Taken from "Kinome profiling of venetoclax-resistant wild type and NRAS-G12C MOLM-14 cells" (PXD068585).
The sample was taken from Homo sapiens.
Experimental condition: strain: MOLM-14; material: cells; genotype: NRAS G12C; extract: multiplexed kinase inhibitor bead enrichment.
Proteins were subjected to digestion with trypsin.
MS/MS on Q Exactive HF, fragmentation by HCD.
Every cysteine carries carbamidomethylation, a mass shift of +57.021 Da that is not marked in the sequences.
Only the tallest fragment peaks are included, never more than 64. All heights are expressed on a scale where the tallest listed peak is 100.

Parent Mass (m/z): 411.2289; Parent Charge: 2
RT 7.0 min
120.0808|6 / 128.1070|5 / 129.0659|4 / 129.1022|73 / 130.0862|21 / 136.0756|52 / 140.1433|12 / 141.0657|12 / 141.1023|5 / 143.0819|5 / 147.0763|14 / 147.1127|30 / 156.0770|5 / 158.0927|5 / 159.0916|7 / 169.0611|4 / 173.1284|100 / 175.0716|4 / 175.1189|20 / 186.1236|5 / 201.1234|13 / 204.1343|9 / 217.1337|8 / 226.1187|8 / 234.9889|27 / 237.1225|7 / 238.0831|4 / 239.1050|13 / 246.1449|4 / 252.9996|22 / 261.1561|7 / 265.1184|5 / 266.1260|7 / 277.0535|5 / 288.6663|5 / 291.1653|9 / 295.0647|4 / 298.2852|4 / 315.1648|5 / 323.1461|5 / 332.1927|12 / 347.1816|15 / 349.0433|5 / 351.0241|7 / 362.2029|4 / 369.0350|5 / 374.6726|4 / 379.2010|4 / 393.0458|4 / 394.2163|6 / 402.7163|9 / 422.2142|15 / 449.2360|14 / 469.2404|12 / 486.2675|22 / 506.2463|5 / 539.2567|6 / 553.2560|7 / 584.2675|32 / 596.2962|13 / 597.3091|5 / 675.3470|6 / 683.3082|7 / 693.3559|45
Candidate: KPFSASGK
Confidence: almost certain, 99%
PTMs: none
Calculated monoisotopic mass: 820.4443 Da
Mass error: -1.3 ppm
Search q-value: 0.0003
Protein: Bromodomain-containing protein 3 (BRD3, Q15059)
Taxon: Homo sapiens
Observed mass: 820.443 Da
Peak assignments: {"120.0808": "Imm-F", "129.1022": "y1-H2O", "130.0862": "y1-NH3", "147.1127": "y1", "186.1236": "y2-H2O", "204.1343": "y2", "291.1653": "y3", "347.1816": "y7^2", "362.2029": "y4", "402.7163": "prec-NH3^2", "449.2360": "y5", "675.3470": "b7", "693.3559": "y7"}